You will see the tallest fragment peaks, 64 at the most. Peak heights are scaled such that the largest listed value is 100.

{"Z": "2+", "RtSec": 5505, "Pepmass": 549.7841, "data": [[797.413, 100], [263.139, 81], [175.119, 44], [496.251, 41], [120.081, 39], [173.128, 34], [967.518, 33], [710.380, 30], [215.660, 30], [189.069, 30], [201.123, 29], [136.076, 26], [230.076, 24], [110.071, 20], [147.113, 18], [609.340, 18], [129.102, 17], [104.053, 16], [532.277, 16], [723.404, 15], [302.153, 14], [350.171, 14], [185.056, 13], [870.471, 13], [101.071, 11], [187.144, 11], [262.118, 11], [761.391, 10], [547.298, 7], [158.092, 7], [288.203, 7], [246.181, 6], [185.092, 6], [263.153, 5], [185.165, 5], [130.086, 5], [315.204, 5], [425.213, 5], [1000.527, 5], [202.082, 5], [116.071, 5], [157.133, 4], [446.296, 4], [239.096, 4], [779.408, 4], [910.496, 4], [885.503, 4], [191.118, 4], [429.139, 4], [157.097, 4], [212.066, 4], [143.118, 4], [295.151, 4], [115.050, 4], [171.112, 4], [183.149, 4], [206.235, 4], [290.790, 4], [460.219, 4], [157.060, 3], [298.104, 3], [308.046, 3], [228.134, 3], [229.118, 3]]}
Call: MGISTLASYR
How sure: 75%
Competing matches: MGISTIASYR 25%
The sequence fits with Ile and with Leu.
Peak identities, assuming the first:
mz,ion
104.053,immonium M
136.076,immonium Y
143.118,internal-GI-CO
158.092,y1-NH3
171.112,internal-GI
173.128,internal-IS-CO
175.119,y1
189.069,b2
201.123,internal-IS
302.153,b3
425.213,y3
496.251,y4
609.340,y5
710.380,y6
761.391,b8
779.408,y7-H2O
797.413,y7
910.496,y8
967.518,y9

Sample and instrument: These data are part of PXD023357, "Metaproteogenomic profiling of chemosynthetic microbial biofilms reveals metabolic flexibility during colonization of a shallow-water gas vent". The sample: organism: microbial mat metagenome (Epsilon- and Gammaproteobacteria); material: filamentous microbial biofilm; setting: shallow-water marine gas vent, about 3 m depth; extract: total protein, Laemmli buffer and urea, in-gel trypsin digest; method: label-free nanoLC-MS/MS, C18, Q Exactive HF, data-dependent acquisition. Proteolytic enzyme: trypsin.